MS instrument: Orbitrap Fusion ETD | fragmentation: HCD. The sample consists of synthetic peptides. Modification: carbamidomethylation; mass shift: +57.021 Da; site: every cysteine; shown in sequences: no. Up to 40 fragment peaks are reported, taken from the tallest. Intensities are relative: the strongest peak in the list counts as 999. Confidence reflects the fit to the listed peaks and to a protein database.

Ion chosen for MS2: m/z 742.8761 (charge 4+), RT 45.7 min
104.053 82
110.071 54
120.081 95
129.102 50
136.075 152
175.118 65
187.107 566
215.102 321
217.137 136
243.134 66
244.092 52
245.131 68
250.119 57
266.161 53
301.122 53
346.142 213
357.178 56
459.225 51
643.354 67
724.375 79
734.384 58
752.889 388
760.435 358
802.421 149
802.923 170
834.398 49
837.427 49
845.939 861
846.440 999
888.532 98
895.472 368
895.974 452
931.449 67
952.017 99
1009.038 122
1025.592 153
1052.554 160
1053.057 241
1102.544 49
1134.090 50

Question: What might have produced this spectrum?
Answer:
1. DVMLENYSNLVSVGYCVHKPEVIFR, high, 99%

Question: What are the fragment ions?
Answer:
m/z 104.053: Imm-M
m/z 110.071: Imm-H
m/z 120.081: Imm-F
m/z 136.075: Imm-Y
m/z 175.118: y(1)
m/z 187.107: a(2)
m/z 215.102: b(2)
m/z 217.137: int. ML-CO
m/z 243.134: int. LE
m/z 244.092: int. EN
m/z 245.131: int. ML
m/z 266.161: int. HK
m/z 346.142: b(3)
m/z 357.178: int. LEN
m/z 459.225: b(4)
m/z 724.375: y(11) 2+
m/z 752.889: y(12) 2+
m/z 760.435: y(6)
m/z 802.421: y(13) 2+
m/z 802.923: y(13) 2+ 13C
m/z 837.427: y(21) 3+
m/z 845.939: y(14) 2+
m/z 846.440: y(14) 2+ 13C
m/z 888.532: y(7)
m/z 895.472: y(15) 2+
m/z 895.974: y(15) 2+ 13C
m/z 952.017: y(16) 2+
m/z 1009.038: y(17) 2+
m/z 1025.592: y(8)
m/z 1052.554: y(18) 2+
m/z 1053.057: y(18) 2+ 13C
m/z 1134.090: y(19) 2+

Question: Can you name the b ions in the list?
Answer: b2, b3 and b4.

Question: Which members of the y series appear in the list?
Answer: y1, y6, y7, y8, y11, y12, y13, y14, y15, y16, y17, y18, y19 and y21.

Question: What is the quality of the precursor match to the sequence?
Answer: Compared with the calculated m/z (742.8728), the error amounts to +4.4 ppm.